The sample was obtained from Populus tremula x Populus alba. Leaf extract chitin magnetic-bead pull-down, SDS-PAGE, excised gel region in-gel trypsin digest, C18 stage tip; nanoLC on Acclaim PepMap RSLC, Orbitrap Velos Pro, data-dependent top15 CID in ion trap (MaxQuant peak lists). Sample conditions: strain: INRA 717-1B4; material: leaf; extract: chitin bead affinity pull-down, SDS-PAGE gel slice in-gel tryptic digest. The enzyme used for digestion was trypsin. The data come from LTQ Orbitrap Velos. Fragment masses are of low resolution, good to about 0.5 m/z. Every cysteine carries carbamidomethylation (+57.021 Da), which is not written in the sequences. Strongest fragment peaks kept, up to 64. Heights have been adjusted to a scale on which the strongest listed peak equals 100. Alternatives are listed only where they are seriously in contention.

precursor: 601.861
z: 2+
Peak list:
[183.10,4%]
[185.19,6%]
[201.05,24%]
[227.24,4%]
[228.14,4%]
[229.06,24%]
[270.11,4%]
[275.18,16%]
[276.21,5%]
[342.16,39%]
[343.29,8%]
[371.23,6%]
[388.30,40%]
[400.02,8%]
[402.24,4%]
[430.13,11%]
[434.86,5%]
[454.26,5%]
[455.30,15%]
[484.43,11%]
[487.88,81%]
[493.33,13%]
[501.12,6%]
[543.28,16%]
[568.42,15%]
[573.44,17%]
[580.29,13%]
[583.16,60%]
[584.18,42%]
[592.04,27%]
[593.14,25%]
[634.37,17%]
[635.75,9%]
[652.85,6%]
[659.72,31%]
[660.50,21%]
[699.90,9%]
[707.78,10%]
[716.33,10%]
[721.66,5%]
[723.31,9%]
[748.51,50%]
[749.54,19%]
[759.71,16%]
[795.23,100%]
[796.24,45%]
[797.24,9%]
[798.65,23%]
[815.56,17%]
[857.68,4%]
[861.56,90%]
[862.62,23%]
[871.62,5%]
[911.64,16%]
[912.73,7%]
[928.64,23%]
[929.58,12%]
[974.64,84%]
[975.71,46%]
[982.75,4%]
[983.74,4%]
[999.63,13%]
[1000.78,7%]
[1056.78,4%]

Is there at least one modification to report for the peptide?
None.

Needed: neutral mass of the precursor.
It comes to 1201.707 Da, via (m/z − 1.00728) × 2.

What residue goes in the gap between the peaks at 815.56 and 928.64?
The gap comes to 113.08. The residue that fits is leucine or isoleucine (L/I), residue mass 113.08.

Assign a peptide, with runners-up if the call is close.
DIILNFVIAGK (almost certain)

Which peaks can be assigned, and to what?
y3 (275.18) | y4 (388.30) | y6 (634.37) | y7 (748.51) | y8 (861.56) | y9 (974.64) | y9++ (487.88) | b2 (229.06) | b3 (342.16) | b4 (455.30) | b6 (716.33) | b7 (815.56) | b8 (928.64) | b9 (999.63) | b10 (1056.78) | y4-NH3 (371.23) | b8-NH3 (911.64) | b9-NH3 (982.75) | a2 (201.05) | y7 iso1 (749.54) | y8 iso1 (862.62) | b8-NH3 iso1 (912.73) | b8 iso1 (929.58) | y9 iso1 (975.71) | b9 iso1 (1000.78)

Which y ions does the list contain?
y3, y4, y6, y7, y8 and y9.

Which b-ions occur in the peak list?
b2, b3, b4, b6, b7, b8, b9 and b10.

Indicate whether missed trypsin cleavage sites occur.
Missed sites: 0.

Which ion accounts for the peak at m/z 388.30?
The m/z 388.30 peak is y4, meaning the last 4 residues (IAGK), charge 1+.